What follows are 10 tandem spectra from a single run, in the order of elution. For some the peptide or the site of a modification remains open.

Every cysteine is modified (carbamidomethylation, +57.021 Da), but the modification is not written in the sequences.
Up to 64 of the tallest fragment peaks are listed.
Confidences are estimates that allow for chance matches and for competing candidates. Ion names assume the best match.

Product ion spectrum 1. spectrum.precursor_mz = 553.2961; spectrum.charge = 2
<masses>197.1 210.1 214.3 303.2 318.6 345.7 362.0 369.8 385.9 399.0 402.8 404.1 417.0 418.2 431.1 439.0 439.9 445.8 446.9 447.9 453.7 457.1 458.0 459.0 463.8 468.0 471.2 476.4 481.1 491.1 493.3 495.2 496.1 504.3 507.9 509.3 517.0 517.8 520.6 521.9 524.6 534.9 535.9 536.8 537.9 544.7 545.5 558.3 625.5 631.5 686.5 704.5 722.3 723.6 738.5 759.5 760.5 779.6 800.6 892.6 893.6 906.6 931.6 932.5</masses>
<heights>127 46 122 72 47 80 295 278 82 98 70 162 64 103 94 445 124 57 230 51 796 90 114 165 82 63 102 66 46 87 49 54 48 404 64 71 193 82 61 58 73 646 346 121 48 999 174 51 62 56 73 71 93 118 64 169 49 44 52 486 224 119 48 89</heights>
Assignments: 303.2 = y(3) +GAR, 471.2 = y(5) +PA, 625.5 = y(7) +PG, 722.3 = y(8) +P, 362.0 = y(8)++, 779.6 = y(9) +G, 892.6 = y(10) +P(ox), 446.9 = y(10)++, 214.3 = b(2) +GR, 931.6 = b(11), 197.1 = b(2)-NH3, 544.7 = precursor-H2O++, 893.6 = y(10) isotope
Proposed sequence: GRP(ox)GPPGPAGAR
Certainty: moderate
Lower-ranked matches: none in contention

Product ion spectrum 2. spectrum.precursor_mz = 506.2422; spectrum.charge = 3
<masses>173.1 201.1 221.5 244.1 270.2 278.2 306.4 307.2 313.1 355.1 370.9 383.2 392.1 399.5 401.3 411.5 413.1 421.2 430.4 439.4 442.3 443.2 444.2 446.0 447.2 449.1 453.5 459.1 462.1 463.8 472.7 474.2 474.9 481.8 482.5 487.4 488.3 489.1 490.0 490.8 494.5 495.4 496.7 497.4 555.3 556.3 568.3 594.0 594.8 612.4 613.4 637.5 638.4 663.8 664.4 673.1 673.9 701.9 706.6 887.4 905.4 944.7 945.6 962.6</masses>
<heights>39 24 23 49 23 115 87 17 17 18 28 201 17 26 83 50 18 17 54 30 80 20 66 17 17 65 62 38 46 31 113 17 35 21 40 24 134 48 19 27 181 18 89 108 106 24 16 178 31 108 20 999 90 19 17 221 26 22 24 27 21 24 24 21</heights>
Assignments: 442.3 = y(4), 555.3 = y(5) +P(ox), 278.2 = y(5)++, 612.4 = y(6) +G, 496.7 = y(10)++, 594.0 = y(12)++ +GH, 637.5 = y(13)++ +S, 673.1 = y(14)++ +A, 173.1 = b(2) +DG, 244.1 = b(3) +A, 905.4 = b(10), 453.5 = b(10)++, 962.6 = b(11) +G, 481.8 = b(11)++, 887.4 = b(10)-H2O, 472.7 = b(11)-H2O++, 443.2 = y(4) isotope, 556.3 = y(5) isotope, 613.4 = y(6) isotope
Proposed sequence: DGASGHP(ox)GPIGP(ox)P(ox)GPR
Certainty: moderate
Lower-ranked matches: DGASGHP(ox)GPIGP(ox)PGP(ox)R - very low
These differ only in where the modification sits.

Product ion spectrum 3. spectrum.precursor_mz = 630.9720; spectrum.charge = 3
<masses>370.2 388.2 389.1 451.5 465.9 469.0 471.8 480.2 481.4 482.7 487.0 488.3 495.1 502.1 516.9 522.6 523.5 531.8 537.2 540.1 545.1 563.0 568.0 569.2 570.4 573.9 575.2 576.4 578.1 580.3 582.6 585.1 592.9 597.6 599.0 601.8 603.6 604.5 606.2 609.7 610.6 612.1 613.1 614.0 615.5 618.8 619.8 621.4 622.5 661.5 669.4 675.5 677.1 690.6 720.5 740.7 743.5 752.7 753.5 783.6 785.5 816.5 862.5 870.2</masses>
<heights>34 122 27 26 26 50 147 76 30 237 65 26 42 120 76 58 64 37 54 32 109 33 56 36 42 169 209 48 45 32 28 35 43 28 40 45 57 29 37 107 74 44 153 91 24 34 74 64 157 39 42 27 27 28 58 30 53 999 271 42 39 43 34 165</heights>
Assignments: no ion series assigned
Proposed sequence: no confident match

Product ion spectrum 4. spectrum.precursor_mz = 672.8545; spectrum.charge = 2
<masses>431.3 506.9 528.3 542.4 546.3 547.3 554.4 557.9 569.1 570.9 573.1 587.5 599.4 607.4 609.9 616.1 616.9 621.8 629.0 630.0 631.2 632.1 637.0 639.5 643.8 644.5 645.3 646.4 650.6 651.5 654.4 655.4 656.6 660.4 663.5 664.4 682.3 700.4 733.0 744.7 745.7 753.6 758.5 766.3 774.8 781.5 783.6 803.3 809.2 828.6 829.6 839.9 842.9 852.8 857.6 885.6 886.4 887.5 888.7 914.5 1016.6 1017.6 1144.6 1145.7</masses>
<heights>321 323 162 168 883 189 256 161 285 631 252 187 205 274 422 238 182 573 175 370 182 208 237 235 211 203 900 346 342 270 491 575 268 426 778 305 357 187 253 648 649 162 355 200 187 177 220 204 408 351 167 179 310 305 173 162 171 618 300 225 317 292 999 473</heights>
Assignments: 431.3 = y(4), 546.3 = y(5) +D, 645.3 = y(6) +V, 758.5 = y(7) +I, 887.5 = y(8) +E, 1016.6 = y(9) +E, 1144.6 = y(11) +GA, 573.1 = y(11)++, 700.4 = b(7), 914.5 = b(9) +VD, 528.3 = y(5)-H2O, 682.3 = b(7)-H2O, 886.4 = a(9), 547.3 = y(5) isotope, 646.4 = y(6) isotope, 888.7 = y(8) isotope, 1145.7 = y(11) isotope
Proposed sequence: SIGAEEIVDGNLK
Certainty: very high
Lower-ranked matches: none in contention
Precursor error: +0.9 ppm

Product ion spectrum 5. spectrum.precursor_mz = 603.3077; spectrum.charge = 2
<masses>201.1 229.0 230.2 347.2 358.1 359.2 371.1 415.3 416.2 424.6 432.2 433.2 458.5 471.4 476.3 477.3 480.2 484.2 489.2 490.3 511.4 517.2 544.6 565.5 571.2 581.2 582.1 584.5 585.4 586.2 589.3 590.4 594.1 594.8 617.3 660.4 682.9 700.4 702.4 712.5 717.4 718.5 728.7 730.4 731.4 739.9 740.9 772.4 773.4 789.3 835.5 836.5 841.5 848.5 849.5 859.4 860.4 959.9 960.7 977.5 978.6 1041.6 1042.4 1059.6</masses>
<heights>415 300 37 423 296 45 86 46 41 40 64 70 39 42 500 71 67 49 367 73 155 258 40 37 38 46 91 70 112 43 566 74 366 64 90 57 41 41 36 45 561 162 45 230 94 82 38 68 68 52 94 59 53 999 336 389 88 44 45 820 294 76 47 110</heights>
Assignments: 347.2 = y(3) +SLK, 476.3 = y(4) +E, 589.3 = y(5) +I, 717.4 = y(6) +Q, 848.5 = y(7) +M, 977.5 = y(8) +E, 229.0 = b(2) +DL, 358.1 = b(3) +E, 489.2 = b(4) +M, 617.3 = b(5) +Q, 730.4 = b(6) +I, 859.4 = b(7) +E, 1059.6 = b(9) +SL, 700.4 = y(6)-NH3, 712.5 = b(6)-H2O, 841.5 = b(7)-H2O, 1041.6 = b(9)-H2O, 201.1 = a(2), 702.4 = a(6), 594.1 = precursor-H2O++, 477.3 = y(4) isotope, 490.3 = b(4) isotope, 590.4 = y(5) isotope, 718.5 = y(6) isotope, 731.4 = b(6) isotope, 849.5 = y(7) isotope, 860.4 = b(7) isotope, 978.6 = y(8) isotope
Proposed sequence: DLEMQIESLK
Certainty: very high
Lower-ranked matches: none in contention
Precursor error: -0.1 ppm

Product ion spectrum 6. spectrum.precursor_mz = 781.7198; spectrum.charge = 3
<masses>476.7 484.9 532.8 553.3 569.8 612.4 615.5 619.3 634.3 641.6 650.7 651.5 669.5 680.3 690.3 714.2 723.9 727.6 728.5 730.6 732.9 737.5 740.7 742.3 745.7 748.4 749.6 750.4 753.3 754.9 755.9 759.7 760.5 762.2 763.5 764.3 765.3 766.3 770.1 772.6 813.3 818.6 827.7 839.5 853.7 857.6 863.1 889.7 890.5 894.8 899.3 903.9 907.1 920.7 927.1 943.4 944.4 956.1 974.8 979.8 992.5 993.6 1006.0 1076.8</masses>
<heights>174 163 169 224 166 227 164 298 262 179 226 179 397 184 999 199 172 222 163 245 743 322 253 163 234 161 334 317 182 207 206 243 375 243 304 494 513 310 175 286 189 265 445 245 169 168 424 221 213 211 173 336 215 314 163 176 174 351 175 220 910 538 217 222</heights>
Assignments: 619.3 = y(5), 690.3 = y(6) +A, 569.8 = b(10)++, 634.3 = b(11)++ +E, 727.6 = b(13)++ +AD, 827.7 = b(15)++ +SL, 863.1 = b(16)++ +A, 920.7 = b(17)++ +D, 956.1 = b(18)++ +A
Proposed sequence: KNDLQLQVQAEADSLADAEER
Certainty: low
Lower-ranked matches: none in contention

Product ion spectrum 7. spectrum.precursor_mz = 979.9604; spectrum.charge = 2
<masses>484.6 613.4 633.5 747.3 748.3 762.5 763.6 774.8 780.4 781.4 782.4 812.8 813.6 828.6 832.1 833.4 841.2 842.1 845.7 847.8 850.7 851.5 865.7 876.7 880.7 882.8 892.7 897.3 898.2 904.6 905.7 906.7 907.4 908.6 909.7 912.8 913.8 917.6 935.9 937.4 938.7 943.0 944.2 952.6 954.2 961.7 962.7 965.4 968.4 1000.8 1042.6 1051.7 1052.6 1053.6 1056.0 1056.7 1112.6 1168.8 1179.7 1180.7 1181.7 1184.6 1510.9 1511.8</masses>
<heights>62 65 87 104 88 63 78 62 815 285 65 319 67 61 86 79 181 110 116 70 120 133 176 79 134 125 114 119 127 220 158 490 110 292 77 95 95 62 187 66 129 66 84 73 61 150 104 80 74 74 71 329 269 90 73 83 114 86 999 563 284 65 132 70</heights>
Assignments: 780.4 = y(7), 908.6 = y(8) +Q, 1168.8 = y(10) +LF, 904.6 = b(7), 1051.7 = b(8) +F, 1179.7 = b(9) +Q, 1510.9 = b(12) +PSF, 812.8 = b(13)++ +I, 841.2 = b(14)++ +G, 762.5 = y(7)-H2O, 876.7 = a(7), 906.7 = y(15)++ or b(15)++, 781.4 = y(7) isotope, 905.7 = b(7) isotope, 909.7 = y(8) isotope, 1052.6 = b(8) isotope, 1180.7 = b(9) isotope, 1511.8 = b(12) isotope
Proposed sequence: FRCPETLFQPSFIGME
Certainty: very high
Lower-ranked matches: none in contention
Precursor error: -0.2 ppm

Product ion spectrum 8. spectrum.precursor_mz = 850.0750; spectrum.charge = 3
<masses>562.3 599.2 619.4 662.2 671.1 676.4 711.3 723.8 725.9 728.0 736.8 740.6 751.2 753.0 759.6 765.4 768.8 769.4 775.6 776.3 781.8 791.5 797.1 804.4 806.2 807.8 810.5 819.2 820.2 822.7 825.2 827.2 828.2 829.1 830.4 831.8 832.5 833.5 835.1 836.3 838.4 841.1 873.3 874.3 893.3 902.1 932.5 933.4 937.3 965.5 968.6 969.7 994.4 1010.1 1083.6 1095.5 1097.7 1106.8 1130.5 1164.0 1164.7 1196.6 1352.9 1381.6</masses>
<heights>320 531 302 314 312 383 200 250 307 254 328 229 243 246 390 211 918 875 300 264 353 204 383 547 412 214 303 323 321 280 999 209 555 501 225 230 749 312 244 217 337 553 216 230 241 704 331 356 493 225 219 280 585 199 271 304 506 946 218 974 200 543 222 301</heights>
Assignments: 562.3 = y(7), 619.4 = y(8) +G, 676.4 = y(9) +G, 804.4 = y(11) +GA, 932.5 = y(12) +Q, 1095.5 = y(13) +Y, 1083.6 = b(9), 1196.6 = b(10) +I, 873.3 = b(15)++, 937.3 = b(17)++ +GA, 965.5 = b(18)++ +G, 994.4 = b(19)++ +G, 1106.8 = b(22)++ +PGA, 1164.0 = b(24)++ +GG, 1097.7 = b(22)-H2O++
Proposed sequence: ELEQVCNPIISGLYQGAGGPGAGGFG
Certainty: high
Lower-ranked matches: none in contention
Precursor error: -1.3 ppm

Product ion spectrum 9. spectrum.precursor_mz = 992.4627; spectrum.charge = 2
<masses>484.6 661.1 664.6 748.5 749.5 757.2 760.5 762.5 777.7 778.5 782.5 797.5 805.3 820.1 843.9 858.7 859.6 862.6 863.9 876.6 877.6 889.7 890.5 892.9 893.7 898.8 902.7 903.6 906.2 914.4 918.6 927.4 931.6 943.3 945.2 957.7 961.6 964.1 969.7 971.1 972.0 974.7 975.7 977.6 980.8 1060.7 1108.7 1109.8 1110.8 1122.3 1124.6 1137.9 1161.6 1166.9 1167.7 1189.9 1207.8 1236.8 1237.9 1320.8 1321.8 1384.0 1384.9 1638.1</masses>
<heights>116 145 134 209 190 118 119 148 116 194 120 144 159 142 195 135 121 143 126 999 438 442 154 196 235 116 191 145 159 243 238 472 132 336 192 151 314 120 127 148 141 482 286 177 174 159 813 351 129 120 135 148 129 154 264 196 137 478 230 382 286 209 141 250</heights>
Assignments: 664.6 = y(7), 777.7 = y(8) +I, 1108.7 = y(11) +PSF, 1236.8 = y(12) +Q, 748.5 = b(6), 876.6 = b(7) +Q, 1060.7 = b(9) +PS, 1207.8 = b(10) +F, 1320.8 = b(11) +I, 877.6 = b(7) isotope, 1109.8 = y(11) isotope, 1237.9 = y(12) isotope, 1321.8 = b(11) isotope
Proposed sequence: CPETLFQPSFIGMESAGI
Certainty: high
Lower-ranked matches: none in contention
Precursor error: -0.5 ppm

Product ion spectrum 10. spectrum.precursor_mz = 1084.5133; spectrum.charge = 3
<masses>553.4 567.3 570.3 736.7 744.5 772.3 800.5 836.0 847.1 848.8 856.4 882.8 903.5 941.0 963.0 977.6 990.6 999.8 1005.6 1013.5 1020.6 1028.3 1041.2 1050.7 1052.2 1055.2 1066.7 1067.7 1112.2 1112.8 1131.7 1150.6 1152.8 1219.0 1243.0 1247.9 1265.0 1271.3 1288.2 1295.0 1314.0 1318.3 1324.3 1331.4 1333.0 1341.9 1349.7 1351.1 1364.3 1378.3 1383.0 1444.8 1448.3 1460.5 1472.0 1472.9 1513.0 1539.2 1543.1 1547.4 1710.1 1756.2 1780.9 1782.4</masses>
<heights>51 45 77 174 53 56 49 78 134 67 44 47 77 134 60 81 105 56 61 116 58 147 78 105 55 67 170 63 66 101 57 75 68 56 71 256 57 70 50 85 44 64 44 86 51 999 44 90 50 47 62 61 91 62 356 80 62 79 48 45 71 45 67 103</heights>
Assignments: 990.6 = y(8), 1472.0 = y(13), 736.7 = y(13)++, 1005.6 = y(18)++, 1055.2 = y(19)++ +V, 1112.2 = y(20)++ +N, 1219.0 = y(22)++ +DV, 1247.9 = y(23)++ +G, 1341.9 = y(25)++ +ST, 1448.3 = y(27)++ +NV, 570.3 = b(5), 1780.9 = b(17), 1131.7 = b(22)++, 1539.2 = b(29)++, 553.4 = b(5)-NH3, 1351.1 = b(26)-H2O++ or b(26)-NH3++, 1472.9 = y(13) isotope
Proposed sequence: DLQNVSTGDVNVEMNAAPGVDLTELLNNMR with a sodium ion in place of a proton (+21.982 Da) (unlocalised)
Certainty: low
Lower-ranked matches: none in contention

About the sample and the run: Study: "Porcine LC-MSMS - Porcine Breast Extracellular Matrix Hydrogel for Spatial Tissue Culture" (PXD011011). Organism(s): Sus scrofa domesticus. Digestion: trypsin. Recorded on LTQ Orbitrap Elite. Fragment masses are of low resolution, good to about 0.5 m/z.